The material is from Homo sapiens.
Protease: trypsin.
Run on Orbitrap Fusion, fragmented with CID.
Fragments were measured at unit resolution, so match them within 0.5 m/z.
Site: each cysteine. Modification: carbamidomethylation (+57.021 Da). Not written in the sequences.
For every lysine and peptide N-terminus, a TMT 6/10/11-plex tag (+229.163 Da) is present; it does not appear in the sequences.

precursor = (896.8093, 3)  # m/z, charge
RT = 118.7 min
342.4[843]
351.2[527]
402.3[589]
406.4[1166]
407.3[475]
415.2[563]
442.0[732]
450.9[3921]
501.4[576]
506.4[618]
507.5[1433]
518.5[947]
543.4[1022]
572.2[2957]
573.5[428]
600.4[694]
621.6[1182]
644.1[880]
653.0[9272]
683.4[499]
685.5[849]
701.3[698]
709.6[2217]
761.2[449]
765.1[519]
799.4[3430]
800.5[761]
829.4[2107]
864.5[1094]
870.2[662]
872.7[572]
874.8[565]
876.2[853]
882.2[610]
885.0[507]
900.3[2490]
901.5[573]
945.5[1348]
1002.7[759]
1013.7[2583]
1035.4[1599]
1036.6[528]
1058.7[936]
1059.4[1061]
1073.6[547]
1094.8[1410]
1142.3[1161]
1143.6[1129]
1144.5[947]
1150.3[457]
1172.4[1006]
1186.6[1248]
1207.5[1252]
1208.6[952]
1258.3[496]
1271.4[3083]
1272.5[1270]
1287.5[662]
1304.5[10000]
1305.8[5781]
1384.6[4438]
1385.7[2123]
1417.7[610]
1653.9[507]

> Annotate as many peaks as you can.
402.3 y3, 501.4 y4, 572.2 y5, 685.5 y6, 799.4 y7, 1035.4 y9, 518.5 y9 2+, 1207.5 y11, 1304.5 y12, 653.0 y12 2+, 1417.7 y13, 709.6 y13 2+, 1073.6 y20 2+, 1186.6 y22 2+, 543.4 b3, 701.3 b5, 900.3 b7, 450.9 b7 2+, 1142.3 b9, 1271.4 b10, 1384.6 b11, 1653.9 b14, 945.5 b16 2+, 1002.7 b17 2+, 1059.4 b18 2+, 1094.8 b19 2+, 1287.5 y12-NH3, 829.4 b6 or y15-H2O 2+, 800.5 y7 M+1, 901.5 b7 M+1, 1208.6 y11 M+1, 1272.5 b10 M+1, 1385.7 b11 M+1

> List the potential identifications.
#1 SPEGTQALEELPGDHVNIAVQVR, probability 99%